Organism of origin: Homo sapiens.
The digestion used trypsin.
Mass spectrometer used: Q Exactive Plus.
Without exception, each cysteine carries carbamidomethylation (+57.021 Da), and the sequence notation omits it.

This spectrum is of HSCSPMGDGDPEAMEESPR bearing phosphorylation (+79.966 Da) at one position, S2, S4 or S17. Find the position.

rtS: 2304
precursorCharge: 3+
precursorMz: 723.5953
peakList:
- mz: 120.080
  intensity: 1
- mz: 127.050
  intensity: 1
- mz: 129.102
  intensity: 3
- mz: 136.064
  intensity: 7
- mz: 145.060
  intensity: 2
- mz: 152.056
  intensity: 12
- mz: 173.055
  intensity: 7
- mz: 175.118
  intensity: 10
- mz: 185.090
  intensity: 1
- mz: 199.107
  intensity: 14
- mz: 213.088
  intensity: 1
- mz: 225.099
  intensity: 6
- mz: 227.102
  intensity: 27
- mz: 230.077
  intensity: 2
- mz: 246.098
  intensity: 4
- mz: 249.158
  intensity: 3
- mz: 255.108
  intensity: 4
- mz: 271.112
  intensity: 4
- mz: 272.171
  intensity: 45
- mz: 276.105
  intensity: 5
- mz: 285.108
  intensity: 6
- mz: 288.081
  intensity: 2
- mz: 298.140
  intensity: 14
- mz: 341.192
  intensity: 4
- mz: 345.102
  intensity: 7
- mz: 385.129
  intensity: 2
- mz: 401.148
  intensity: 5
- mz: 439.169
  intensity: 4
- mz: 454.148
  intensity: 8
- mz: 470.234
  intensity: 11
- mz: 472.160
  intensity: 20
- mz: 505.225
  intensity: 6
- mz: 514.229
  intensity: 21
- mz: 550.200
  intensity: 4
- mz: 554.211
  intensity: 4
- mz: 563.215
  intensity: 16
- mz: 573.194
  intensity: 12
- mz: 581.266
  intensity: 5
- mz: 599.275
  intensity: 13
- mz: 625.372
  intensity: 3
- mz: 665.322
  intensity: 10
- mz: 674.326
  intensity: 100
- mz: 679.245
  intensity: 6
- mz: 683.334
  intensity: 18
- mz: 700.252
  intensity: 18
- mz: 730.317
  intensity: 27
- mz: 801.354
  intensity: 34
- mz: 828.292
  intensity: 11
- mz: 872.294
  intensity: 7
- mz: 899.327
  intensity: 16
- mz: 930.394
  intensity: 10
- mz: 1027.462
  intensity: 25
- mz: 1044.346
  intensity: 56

The assignment to S17 agrees with b4 at 472.160, b6 at 700.252 and b10 at 1044.346, while the assignment to S4 does not. With the modification on S17 there is a fit to b4 at 472.160, b6 at 700.252 and b10 at 1044.346; with it on S2 there is not. Result: site S17, HSCSPMGDGDPEAMEES(ph)PR.

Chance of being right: 99%
Interpreted peaks:
145.060	GD-CO internal
173.055	GD internal
175.118	y1
185.090	SP internal
199.107	PE-CO internal
213.088	DP internal
225.099	b2
227.102	PE internal
230.077	GDG internal
272.171	y2
276.105	b5-H2O^2
285.108	b5^2
288.081	DGD internal
298.140	PEA internal
341.192	y3-H3PO4
345.102	GDGD internal
385.129	b3
401.148	PMGD internal
439.169	y3
454.148	b4-H2O
470.234	y4-H3PO4
472.160	b4
514.229	y9-H3PO4^2
550.200	y4-H2O
554.211	y9-H2O^2
563.215	y9^2
573.194	PMGDGD internal
599.275	y5-H3PO4
679.245	y5-H2O
700.252	b6
730.317	y6-H3PO4
801.354	y7-H3PO4
828.292	y6
872.294	b8
899.327	y7
930.394	y8-H3PO4
1044.346	b10